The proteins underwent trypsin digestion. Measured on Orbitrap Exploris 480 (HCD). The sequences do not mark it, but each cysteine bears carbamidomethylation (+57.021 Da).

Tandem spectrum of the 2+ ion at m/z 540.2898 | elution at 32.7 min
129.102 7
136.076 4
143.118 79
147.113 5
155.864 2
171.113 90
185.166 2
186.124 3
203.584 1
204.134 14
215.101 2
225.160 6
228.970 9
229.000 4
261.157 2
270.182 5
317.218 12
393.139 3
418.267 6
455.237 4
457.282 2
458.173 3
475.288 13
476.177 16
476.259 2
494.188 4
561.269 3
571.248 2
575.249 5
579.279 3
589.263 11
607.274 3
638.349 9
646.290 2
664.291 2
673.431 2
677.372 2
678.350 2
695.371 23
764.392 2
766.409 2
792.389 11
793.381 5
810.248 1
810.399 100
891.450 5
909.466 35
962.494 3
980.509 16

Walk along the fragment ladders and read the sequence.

The precursor ion at m/z 540.2898 carries charge 2+, so its neutral mass is 1078.565 Da.

y series, C-terminal residue first, counted from water plus a proton (19.018):
y1 147.113: +128.095 = K
y2 204.134: +57.021 = G
y3 317.218: +113.084 = L/I
y4 418.267: +101.049 = T
y5 475.288: +57.021 = G
y6 638.349: +163.061 = Y
y7 695.371: +57.022 = G
y8 810.399: +115.028 = perhaps D
y9 909.466: +99.067 = V
y10 980.509: +71.043 = A
Step from the final y ion to the whole peptide (MH+): 99.06 = V

Series: b; read from: N-terminus; start: a proton (1.007):
b2 171.113: +170.106 = a gap that fits A + V, or G + L/I (order open)
b3 270.182: +99.069 = V

Putting the steps together: VAV<gap 115.028>GYGTLGK. This is not a full sequence. I and L are not distinguished.

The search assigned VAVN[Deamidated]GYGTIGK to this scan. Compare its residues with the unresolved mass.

115.028 Da is N[Deamidated], whose residues add up to 115.027.
Its calculated mass is 1078.566 Da, and the precursor gives 1078.565.

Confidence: 99%
Annotation: 129.102 is y1-H2O, 136.076 is imm(Y), 143.118 is a2, 147.113 is y1, 171.113 is b2, 186.124 is y2-H2O, 204.134 is y2, 215.101 is VN[Deamidated] internal, 270.182 is b3, 317.218 is y3, 393.139 is N[Deamidated]GYG internal, 418.267 is y4, 455.237 is y9++, 457.282 is y5-H2O, 475.288 is y5, 638.349 is y6, 678.350 is y7-NH3, 695.371 is y7, 792.389 is y8-H2O, 810.399 is y8, 891.450 is y9-H2O, 909.466 is y9, 962.494 is y10-H2O, 980.509 is y10